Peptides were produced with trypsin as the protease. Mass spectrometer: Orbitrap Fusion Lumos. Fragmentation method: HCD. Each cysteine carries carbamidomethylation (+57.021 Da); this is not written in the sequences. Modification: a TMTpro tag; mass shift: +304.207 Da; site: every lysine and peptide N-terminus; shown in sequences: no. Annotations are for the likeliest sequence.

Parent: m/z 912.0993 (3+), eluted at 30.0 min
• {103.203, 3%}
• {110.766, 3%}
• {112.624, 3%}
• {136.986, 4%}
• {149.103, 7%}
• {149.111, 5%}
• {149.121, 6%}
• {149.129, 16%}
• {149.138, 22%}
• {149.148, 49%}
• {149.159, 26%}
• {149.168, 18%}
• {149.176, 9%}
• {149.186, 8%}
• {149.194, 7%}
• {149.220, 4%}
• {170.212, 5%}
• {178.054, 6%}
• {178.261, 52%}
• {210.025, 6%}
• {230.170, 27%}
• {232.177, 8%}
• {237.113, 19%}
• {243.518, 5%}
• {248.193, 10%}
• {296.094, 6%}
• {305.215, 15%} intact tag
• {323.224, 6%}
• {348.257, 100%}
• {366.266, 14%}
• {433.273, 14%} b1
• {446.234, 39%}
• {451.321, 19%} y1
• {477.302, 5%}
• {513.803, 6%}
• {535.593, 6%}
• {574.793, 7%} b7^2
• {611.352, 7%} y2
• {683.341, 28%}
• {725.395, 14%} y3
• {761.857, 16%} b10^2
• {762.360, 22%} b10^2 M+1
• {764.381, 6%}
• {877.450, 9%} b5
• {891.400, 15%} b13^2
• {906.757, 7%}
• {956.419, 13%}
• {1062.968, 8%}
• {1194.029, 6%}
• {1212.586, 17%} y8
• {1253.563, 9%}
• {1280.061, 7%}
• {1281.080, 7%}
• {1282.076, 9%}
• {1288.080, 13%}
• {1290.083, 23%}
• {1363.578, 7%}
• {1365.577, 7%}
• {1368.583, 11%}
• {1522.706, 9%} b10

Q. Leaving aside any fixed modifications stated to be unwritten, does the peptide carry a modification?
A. No, none.

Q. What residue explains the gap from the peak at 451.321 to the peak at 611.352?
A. The gap is 160.031, which matches cysteine (C) with carbamidomethylation, residue mass 160.031.

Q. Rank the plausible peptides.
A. QCNGIRDCVDGSDEVNCK, probability 99%

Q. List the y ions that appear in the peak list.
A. y1, y2, y3 and y8.